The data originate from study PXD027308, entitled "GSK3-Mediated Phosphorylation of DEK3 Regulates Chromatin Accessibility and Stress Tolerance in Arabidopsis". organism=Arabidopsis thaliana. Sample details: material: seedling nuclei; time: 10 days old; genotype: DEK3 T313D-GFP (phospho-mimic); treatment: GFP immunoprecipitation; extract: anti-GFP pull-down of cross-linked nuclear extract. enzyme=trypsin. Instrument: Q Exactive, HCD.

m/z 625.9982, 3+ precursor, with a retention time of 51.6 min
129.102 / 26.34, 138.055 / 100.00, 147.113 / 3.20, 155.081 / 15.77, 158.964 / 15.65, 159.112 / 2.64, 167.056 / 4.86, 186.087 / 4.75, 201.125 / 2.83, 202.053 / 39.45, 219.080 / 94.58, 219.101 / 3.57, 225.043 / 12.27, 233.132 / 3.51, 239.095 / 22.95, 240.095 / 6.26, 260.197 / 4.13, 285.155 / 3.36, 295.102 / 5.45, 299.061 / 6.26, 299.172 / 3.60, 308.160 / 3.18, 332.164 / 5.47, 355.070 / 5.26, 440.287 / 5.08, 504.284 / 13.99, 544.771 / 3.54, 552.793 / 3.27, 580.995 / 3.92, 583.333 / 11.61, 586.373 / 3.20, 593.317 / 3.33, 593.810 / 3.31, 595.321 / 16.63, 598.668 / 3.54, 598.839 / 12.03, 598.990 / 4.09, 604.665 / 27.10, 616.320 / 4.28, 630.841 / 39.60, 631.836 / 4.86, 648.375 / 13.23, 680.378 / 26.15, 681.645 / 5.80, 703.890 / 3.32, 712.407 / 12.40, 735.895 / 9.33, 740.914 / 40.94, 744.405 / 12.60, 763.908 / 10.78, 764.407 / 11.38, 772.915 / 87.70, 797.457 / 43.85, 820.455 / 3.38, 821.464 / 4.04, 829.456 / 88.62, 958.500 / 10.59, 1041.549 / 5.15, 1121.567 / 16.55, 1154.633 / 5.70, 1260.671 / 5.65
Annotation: 147.113 (y1 +K), 260.197 (y2 +L), 504.284 (y4 +PM(+15.99)), 595.321 (y11++), 1260.671 (y12 +A), 630.841 (y12++), 680.378 (y13++ +V), 744.405 (y14++ +Q), 772.915 (y15++ +G), 829.456 (y16++ +I), 219.080 (b2 +AM(+15.99)), 332.164 (b3 +I), 129.102 (y1-H2O), 440.287 (y4-CH4SO), 598.839 (y12-CH4SO++), 648.375 (y13-CH4SO++), 712.407 (y14-CH4SO++), 735.895 (y14-NH3++), 740.914 (y15-CH4SO++), 763.908 (y15-H2O++), 764.407 (y15-NH3++), 797.457 (y16-CH4SO++), 820.455 (y16-H2O++), 155.081 (b2-CH4SO), 604.665 (precursor-CH4SO+++), 186.087 (internal GQ), 285.155 (internal GQV), 299.172 (internal IGQ)
Match: AM(+15.99)IGQVAGGGRTEKPM(+15.99)LK
Estimated confidence: 0.99
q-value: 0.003; Observed mass: 1874.973 Da; Residues whose order the peaks leave open: A1-M2, G8-K14, P15-M16